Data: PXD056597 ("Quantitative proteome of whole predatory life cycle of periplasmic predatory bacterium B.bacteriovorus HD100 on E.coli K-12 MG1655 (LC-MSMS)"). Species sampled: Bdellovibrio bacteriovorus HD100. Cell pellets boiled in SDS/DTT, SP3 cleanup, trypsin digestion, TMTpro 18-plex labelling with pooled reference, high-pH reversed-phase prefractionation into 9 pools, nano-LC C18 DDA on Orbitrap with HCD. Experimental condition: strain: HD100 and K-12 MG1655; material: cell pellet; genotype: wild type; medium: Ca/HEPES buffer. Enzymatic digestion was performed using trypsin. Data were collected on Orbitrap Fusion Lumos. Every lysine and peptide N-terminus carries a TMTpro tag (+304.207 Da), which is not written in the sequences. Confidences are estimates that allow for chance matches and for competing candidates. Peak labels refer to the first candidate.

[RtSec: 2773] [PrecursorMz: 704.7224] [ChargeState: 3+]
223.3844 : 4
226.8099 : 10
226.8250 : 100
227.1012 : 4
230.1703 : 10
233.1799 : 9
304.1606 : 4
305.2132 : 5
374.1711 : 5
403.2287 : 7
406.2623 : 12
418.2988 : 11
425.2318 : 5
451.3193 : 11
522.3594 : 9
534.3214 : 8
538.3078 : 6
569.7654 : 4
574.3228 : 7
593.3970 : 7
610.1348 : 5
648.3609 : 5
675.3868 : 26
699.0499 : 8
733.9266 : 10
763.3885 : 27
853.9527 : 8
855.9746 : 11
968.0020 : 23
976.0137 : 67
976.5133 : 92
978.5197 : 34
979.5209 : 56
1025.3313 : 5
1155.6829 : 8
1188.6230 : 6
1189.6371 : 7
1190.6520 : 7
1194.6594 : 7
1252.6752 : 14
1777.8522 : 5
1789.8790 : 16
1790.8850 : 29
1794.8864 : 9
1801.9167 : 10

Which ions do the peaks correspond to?
y(2)	304.16
y(3)	403.23
y(9)^2	675.39
y(12)^2	853.95
b(1)	406.26
b(2)	534.32
b(3)	648.36
b(4)	763.39
b(8)^2	733.93
parent-17^3	699.05
whole tag	305.21

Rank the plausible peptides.
  TQNDASLKNEVER | 99%

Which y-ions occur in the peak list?
y2, y3, y9 and y12.